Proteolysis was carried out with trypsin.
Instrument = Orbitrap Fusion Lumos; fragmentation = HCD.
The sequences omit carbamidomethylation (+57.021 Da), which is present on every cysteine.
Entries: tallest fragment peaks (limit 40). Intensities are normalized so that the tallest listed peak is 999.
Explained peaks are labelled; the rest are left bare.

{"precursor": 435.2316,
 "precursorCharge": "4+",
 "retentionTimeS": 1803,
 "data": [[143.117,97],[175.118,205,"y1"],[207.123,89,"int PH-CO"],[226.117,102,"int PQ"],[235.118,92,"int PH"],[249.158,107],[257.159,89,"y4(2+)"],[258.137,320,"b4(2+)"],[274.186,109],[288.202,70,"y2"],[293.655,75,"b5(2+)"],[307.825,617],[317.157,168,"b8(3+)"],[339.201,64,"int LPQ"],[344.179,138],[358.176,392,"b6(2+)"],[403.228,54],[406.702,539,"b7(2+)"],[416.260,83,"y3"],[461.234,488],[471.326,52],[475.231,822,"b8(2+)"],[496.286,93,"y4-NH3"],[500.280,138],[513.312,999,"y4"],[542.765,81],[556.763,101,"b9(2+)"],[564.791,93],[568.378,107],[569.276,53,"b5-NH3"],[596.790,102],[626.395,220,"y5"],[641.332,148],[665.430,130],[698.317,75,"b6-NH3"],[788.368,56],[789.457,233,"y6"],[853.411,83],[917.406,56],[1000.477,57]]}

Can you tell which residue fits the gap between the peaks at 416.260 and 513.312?
The step is 97.052; proline (P) has residue mass 97.053 and matches it.

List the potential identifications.
RRSDAEPHYLPQLR
Certainty: very strong, 99%

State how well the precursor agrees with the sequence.
Taking 435.2340 as the calculated m/z, the error equals -5.6 ppm.

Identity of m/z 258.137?
m/z 258.137 = b4(2+); the first 4 residues (RRSD), charge 2+.